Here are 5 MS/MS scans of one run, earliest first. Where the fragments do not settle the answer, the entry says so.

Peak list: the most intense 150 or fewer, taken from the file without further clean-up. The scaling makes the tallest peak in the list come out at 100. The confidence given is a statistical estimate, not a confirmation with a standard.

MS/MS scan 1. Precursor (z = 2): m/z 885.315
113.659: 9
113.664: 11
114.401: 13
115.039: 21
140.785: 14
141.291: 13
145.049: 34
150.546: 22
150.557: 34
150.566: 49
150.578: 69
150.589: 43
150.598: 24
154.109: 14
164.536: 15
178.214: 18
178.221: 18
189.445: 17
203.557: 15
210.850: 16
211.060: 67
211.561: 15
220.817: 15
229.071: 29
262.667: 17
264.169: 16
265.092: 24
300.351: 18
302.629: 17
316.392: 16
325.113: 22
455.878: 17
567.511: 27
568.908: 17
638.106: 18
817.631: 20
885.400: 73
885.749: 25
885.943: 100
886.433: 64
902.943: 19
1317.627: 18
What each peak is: -
Putative IDs: unassigned

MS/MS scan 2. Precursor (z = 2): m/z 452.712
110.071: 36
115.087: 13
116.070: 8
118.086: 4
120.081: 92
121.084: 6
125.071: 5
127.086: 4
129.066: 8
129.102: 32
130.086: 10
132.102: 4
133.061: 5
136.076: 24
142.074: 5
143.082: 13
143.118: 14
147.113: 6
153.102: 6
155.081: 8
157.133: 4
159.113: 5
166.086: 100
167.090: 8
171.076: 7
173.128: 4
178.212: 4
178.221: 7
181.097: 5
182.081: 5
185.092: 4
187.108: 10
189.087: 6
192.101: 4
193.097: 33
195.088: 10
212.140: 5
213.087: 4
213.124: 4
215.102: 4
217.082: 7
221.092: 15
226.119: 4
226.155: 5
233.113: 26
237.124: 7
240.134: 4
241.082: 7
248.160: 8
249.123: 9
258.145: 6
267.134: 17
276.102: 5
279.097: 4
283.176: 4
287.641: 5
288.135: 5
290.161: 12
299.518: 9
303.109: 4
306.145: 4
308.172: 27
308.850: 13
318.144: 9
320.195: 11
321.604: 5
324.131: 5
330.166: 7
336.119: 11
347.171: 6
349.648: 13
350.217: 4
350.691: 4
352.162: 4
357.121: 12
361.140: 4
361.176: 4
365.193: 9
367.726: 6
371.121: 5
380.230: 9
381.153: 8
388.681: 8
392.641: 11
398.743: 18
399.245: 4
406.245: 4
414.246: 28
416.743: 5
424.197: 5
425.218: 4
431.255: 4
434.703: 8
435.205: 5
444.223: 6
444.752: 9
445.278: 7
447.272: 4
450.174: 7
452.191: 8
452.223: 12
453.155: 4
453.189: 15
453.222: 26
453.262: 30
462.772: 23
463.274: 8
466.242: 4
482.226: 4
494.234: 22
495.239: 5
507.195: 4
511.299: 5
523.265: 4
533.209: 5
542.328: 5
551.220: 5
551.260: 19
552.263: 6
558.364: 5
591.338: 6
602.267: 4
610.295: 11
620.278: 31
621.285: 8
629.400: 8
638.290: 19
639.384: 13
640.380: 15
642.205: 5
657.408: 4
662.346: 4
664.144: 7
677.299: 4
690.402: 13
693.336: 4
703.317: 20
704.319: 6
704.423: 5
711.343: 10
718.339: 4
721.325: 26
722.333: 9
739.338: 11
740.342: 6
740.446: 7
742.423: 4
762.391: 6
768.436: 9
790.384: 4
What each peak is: 166.09 is y1, 267.13 is y2, 424.20 is y8 2+, 308.17 is b3, 365.19 is b4, 494.23 is b5, 551.26 is b6, 638.29 is b7, 739.34 is b8, 249.12 is y2-H2O, 153.10 is b2-H2O, 290.16 is b3-H2O, 620.28 is b7-H2O, 721.33 is b8-H2O, 143.12 is a2, 466.24 is a5, 523.27 is a6, 610.30 is a7, 711.34 is a8, 324.13 is int HGE, 381.15 is int HGEG, 110.07 is Imm-H, 120.08 is Imm-F, 121.08 is Imm-F isotope, 167.09 is y1 isotope, 495.24 is b5 isotope, 552.26 is b6 isotope, 621.29 is b7-H2O isotope, 722.33 is b8-H2O isotope, 740.34 is b8 isotope
Putative IDs:
1) GIHGEGSTF (firm)

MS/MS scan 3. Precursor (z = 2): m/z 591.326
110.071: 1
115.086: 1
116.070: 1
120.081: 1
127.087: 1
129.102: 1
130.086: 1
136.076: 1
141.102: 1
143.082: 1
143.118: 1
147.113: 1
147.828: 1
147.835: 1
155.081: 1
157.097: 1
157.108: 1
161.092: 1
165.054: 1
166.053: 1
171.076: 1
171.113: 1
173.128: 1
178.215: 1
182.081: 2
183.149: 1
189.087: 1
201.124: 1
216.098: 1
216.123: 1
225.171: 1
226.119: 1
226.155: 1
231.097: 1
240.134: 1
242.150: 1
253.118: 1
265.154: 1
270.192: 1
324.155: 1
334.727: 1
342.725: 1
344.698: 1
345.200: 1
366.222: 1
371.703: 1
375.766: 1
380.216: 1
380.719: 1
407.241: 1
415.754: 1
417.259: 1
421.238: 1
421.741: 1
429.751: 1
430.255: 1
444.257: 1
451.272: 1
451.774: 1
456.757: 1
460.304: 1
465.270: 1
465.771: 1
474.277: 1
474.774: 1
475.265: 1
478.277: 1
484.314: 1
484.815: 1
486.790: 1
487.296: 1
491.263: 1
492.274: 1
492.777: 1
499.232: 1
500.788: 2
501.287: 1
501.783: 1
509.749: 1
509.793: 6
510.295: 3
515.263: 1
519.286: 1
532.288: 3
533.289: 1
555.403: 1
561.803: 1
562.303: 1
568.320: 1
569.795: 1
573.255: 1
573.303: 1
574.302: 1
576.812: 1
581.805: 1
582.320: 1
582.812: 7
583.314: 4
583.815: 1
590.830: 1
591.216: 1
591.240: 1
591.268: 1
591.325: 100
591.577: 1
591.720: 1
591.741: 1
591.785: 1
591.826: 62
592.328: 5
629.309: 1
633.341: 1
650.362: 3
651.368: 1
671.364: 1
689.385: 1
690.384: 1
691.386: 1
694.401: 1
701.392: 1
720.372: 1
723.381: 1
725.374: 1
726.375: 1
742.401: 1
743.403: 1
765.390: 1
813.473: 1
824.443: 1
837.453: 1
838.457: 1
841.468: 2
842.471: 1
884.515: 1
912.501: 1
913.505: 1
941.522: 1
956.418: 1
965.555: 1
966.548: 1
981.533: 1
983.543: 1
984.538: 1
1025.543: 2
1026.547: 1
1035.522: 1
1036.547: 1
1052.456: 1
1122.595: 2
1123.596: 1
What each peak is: 182.08 is y1, 253.12 is y2, 324.16 is y3, 650.36 is y6, 765.39 is y7, 1025.54 is y9, 270.19 is b2, 417.26 is b3, 532.29 is b4, 344.70 is b5 2+, 380.22 is b6 2+, 429.75 is b7 2+, 465.27 is b8 2+, 500.79 is b9 2+, 633.34 is y6-NH3, 515.26 is b4-NH3, 671.36 is b5-NH3, 742.40 is b6-NH3, 371.70 is b6-NH3 2+, 841.47 is b7-NH3, 421.24 is b7-NH3 2+, 912.50 is b8-NH3, 456.76 is b8-NH3 2+, 983.54 is b9-NH3, 492.27 is b9-NH3 2+, 582.32 is p-H2O 2+, 582.81 is p-NH3 2+, 591.33 is p 2+, 115.09 is int AA-CO, 143.08 is int AA, 143.12 is int AV-CO, 171.11 is int AV, 242.15 is int AVA, 120.08 is Imm-F, 136.08 is Imm-Y, 345.20 is b5 2+ isotope, 380.72 is b6 2+ isotope, 421.74 is b7-NH3 2+ isotope, 430.26 is b7 2+ isotope, 465.77 is b8 2+ isotope, 492.78 is b9-NH3 2+ isotope, 501.29 is b9 2+ isotope, 533.29 is b4 isotope, 583.31 is p-NH3 2+ isotope, 583.82 is p-NH3 2+ 2nd isotope, 651.37 is y6 isotope, 743.40 is b6-NH3 isotope, 842.47 is b7-NH3 isotope, 913.51 is b8-NH3 isotope, 984.54 is b9-NH3 isotope, 1026.55 is y9 isotope
Putative IDs:
1) RIFDRAVAAY (firm)

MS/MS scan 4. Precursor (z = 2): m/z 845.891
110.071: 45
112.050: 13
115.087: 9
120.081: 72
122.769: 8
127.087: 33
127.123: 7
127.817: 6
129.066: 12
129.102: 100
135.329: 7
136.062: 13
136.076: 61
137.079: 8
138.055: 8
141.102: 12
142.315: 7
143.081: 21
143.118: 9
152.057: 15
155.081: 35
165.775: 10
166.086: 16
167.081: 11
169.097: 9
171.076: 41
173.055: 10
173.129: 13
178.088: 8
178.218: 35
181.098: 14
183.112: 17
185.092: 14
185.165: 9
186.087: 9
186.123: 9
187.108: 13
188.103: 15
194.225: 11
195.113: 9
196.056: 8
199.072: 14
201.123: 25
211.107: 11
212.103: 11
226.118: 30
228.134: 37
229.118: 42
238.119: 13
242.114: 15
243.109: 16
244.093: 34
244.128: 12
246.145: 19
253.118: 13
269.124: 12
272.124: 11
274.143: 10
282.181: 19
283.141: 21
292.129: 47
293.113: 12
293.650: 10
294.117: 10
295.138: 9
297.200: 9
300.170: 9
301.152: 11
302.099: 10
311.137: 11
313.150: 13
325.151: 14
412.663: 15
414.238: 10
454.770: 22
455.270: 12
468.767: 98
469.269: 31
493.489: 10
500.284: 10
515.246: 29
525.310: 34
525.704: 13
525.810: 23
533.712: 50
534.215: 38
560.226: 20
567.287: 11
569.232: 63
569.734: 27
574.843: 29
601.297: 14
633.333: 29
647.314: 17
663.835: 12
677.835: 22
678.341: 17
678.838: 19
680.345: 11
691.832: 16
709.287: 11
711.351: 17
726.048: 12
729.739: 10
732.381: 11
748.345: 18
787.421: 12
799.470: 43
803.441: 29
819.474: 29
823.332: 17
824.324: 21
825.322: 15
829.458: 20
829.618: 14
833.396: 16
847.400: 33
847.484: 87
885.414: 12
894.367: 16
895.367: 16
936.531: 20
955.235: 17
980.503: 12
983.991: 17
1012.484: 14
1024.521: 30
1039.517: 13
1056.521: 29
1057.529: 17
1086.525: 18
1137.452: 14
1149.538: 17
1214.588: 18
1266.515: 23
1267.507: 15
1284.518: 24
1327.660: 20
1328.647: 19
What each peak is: -
Putative IDs: not identified

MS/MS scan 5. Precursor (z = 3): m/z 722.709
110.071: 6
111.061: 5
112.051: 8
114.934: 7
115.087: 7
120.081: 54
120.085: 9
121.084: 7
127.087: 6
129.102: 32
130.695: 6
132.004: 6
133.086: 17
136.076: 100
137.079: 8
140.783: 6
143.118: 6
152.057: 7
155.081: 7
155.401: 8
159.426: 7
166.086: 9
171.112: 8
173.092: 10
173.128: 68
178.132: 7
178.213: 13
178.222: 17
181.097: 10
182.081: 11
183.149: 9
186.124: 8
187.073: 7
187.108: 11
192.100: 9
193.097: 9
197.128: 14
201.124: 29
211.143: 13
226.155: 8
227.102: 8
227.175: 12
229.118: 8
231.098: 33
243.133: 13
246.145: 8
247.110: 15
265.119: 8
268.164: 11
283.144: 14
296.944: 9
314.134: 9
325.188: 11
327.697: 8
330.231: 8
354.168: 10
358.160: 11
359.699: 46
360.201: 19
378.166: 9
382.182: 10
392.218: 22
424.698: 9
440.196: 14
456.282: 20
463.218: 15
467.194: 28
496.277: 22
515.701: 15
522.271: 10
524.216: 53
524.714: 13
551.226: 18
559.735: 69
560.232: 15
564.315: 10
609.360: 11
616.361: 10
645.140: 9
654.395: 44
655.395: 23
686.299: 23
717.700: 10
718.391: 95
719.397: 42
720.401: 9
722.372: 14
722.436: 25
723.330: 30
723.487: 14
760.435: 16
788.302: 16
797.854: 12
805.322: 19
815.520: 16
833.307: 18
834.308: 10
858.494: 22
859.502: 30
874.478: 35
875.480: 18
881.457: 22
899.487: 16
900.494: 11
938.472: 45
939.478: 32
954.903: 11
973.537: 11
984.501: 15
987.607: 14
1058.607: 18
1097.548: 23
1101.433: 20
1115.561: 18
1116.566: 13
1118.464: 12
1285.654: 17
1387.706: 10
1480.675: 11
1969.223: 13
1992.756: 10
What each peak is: 522.27 is y4, 718.39 is y6, 359.70 is y6 2+, 881.46 is y7, 938.47 is y8, 201.12 is b2, 899.49 is b9, 1115.56 is b11, 1285.65 is b13, 654.40 is y6-CH4SO, 874.48 is y8-CH4SO, 1097.55 is b11-H2O, 173.13 is a2, 358.16 is int IED, 136.08 is Imm-Y, 137.08 is Imm-Y isotope, 360.20 is y6 2+ isotope, 655.40 is y6-CH4SO isotope, 719.40 is y6 isotope, 720.40 is y6 2nd isotope, 875.48 is y8-CH4SO isotope, 900.49 is b9 isotope, 939.48 is y8 isotope, 1116.57 is b11 isotope
Putative IDs:
1) SIEDALKAADTIGYPVM(+15.99)IRS (good)

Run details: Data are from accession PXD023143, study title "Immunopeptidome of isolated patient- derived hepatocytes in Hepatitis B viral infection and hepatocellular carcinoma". Species: Homo sapiens. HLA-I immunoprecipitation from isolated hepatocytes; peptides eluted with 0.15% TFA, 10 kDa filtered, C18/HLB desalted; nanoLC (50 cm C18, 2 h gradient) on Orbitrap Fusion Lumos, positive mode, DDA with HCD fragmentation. Protease digestion: not performed. The measurements used Orbitrap Fusion Lumos as the mass spectrometer and HCD for fragmentation.